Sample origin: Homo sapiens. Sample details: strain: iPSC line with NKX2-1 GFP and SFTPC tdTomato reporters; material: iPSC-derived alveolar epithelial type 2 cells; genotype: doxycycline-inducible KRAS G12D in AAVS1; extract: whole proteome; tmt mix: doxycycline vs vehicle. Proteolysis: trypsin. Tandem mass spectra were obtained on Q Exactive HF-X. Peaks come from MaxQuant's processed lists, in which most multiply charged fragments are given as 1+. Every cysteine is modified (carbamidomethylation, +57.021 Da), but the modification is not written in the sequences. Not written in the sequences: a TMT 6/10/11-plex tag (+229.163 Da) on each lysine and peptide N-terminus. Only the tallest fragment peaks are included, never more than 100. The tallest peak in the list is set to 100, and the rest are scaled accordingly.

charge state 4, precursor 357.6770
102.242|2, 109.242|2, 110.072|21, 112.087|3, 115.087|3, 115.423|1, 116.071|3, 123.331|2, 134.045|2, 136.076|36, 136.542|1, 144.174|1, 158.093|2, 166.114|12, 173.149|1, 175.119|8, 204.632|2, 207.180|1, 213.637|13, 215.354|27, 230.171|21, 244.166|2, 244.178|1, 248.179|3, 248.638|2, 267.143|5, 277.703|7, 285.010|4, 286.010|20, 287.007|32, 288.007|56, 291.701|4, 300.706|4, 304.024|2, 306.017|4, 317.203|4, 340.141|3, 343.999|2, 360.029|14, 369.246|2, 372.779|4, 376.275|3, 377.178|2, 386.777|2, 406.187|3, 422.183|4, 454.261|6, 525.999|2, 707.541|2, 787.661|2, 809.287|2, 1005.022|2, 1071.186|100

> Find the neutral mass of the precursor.
Using (m/z − 1.00728) × 4, the mass is 1426.679 Da.

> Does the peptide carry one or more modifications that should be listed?
No.

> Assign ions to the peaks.
- 110.072: H immonium
- 112.087: R-NH3 immonium
- 136.076: Y immonium
- 158.093: y1-NH3
- 166.114: y2^2
- 175.119: y1
- 230.171: intact tag
- 267.143: y4^2
- 317.203: b1
- 406.187: y6^2
- 454.261: b2

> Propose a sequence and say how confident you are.
SHYYDSDRR
Est. probability: 99%
Close rivals: n/a

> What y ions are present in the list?
y1, y2, y4 and y6.

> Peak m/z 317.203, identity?
It is b1 at m/z 317.203: the first residue (S), charge 1+.

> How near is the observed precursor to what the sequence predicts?
theoretical_mz=357.6771; error=-0.2 ppm.